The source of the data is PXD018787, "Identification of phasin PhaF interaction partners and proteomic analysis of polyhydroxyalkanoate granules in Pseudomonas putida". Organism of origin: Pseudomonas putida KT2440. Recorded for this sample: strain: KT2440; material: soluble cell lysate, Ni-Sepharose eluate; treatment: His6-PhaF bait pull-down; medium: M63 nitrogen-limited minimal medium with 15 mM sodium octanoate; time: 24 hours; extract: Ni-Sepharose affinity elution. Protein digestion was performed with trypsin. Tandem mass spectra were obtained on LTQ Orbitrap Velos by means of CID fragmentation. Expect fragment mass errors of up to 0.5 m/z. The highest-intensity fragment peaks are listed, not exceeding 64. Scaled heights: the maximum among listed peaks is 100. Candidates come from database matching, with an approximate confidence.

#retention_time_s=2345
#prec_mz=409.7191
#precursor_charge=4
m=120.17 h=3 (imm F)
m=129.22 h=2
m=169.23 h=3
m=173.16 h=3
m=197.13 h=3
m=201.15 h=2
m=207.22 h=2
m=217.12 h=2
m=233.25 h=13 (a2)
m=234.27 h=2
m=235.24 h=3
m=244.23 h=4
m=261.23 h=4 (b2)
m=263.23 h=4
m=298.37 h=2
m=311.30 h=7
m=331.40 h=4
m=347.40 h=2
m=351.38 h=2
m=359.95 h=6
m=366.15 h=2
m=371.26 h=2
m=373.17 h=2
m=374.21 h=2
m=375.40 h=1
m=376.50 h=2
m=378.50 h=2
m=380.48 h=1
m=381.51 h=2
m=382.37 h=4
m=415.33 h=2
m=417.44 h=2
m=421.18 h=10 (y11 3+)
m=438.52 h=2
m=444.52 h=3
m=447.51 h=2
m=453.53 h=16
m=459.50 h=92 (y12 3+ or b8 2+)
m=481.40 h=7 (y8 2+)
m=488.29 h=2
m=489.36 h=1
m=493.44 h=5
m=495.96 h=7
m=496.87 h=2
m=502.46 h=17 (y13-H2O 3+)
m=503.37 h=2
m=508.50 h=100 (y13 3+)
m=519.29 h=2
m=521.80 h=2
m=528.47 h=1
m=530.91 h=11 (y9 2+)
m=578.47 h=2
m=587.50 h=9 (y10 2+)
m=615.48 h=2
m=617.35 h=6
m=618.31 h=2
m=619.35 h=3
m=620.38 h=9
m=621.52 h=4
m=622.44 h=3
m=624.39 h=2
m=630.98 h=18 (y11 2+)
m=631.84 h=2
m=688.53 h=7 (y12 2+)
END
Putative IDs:
1) LFDSLVKDGE[Carbamidomethyl]KAEK [0.25]
2) LFDSLVKDGEK[Carbamidomethyl]AEK [0.25]
3) LFDSLVKD[Carbamidomethyl]GEKAEK [0.10]
4) LFDSLVKDGEKAE[Carbamidomethyl]K [0.10]
Localization is not certain.